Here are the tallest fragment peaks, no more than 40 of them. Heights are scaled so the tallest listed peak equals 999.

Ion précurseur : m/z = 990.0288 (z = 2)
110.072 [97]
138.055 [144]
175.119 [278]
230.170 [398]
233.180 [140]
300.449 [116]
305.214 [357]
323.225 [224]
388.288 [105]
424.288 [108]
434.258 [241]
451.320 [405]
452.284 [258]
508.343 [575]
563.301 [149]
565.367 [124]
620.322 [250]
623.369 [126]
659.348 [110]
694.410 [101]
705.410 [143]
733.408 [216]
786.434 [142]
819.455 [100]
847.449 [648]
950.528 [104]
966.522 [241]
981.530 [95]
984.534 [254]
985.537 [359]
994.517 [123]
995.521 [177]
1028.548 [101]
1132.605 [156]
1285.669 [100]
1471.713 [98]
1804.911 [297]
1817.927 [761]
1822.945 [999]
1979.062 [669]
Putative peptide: (+304.21)-FLEQQ(+0.98)NAALAAEVNR (prob. 35%) or (+304.21)-FLEQ(+0.98)QNAALAAEVNR (prob. 20%) or (+304.21)-FLEQQN(+0.98)AALAAEVNR (prob. 20%)
Measured neutral mass: 1978.043 Da
Marked peaks (top candidate):
175.12: y1
305.21: cleaved tag
424.29: a1
452.28: b1
565.37: b2
659.35: y6
694.41: b3
1028.55: y10
1979.06: p

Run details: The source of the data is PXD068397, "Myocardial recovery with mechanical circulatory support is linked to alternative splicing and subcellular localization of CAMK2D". Species of origin: Homo sapiens. Proteins were digested with trypsin. Source instrument: Q Exactive HF-X. Fragments with a clear isotope pattern were recalculated as singly charged ions.